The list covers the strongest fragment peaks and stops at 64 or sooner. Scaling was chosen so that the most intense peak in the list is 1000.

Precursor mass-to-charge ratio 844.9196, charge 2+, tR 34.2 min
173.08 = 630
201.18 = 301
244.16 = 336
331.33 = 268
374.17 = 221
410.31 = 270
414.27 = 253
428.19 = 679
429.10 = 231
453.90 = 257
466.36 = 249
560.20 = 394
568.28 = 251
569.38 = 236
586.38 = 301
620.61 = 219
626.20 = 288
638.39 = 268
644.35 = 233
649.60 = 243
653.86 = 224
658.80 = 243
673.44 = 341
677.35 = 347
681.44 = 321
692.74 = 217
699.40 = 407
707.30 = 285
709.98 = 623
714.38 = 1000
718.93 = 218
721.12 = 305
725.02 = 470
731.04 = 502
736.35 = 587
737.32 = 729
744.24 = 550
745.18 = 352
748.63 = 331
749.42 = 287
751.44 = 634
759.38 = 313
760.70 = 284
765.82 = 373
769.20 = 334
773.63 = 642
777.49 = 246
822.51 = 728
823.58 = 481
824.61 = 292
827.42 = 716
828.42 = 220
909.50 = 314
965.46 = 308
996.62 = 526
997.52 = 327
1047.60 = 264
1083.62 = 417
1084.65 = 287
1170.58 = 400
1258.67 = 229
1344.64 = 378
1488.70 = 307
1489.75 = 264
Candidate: SIGSSSSSSSPSPIPSPK (confidence 99%)
Mods: none
Calculated mass: 1687.8265 Da
Precursor error: -1.1 ppm
Share of listed intensity explained: 33%
Bonds covered: 11 of 17
Observed mass: 1687.825 Da
Residues the ladder does not order: S1-I2, G3-S4, P11-S12, P13-I14, P17-K18
Peak assignments:
173.08 = 630 a2
201.18 = 301 b2
244.16 = 336 y2
331.33 = 268 y3
374.17 = 221 unassigned
410.31 = 270 y4-H2O
414.27 = 253 b5-H2O
428.19 = 679 y4
429.10 = 231 y4+i
453.90 = 257 unassigned
466.36 = 249 unassigned
560.20 = 394 unassigned
568.28 = 251 unassigned
569.38 = 236 unassigned
586.38 = 301 unassigned
620.61 = 219 unassigned
626.20 = 288 unassigned
638.39 = 268 y6
644.35 = 233 unassigned
649.60 = 243 unassigned
653.86 = 224 unassigned
658.80 = 243 unassigned
673.44 = 341 unassigned
677.35 = 347 unassigned
681.44 = 321 unassigned
692.74 = 217 unassigned
699.40 = 407 unassigned
707.30 = 285 y7-H2O or y15-H2O(2+)
709.98 = 623 unassigned
714.38 = 1000 unassigned
718.93 = 218 unassigned
721.12 = 305 unassigned
725.02 = 470 unassigned
731.04 = 502 unassigned
736.35 = 587 unassigned
737.32 = 729 unassigned
744.24 = 550 unassigned
745.18 = 352 unassigned
748.63 = 331 unassigned
749.42 = 287 unassigned
751.44 = 634 unassigned
759.38 = 313 unassigned
760.70 = 284 unassigned
765.82 = 373 unassigned
769.20 = 334 unassigned
773.63 = 642 unassigned
777.49 = 246 unassigned
822.51 = 728 y8
823.58 = 481 y8+i
824.61 = 292 unassigned
827.42 = 716 unassigned
828.42 = 220 unassigned
909.50 = 314 y9
965.46 = 308 unassigned
996.62 = 526 y10
997.52 = 327 y10+i
1047.60 = 264 unassigned
1083.62 = 417 y11
1084.65 = 287 y11+i
1170.58 = 400 y12
1258.67 = 229 unassigned
1344.64 = 378 y14
1488.70 = 307 y16
1489.75 = 264 y16+i

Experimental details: Species of origin: Arabidopsis thaliana. The sample: treatment: CLE45 peptide; material: roots; dose: 20 nM; time: 3 h treatment; extract: anti-GFP immunoprecipitate, gel lane 15-250 kDa. Proteolysis: trypsin. Analysis was carried out on Orbitrap Fusion. Low-resolution MS/MS; allow 0.5 m/z on fragment masses.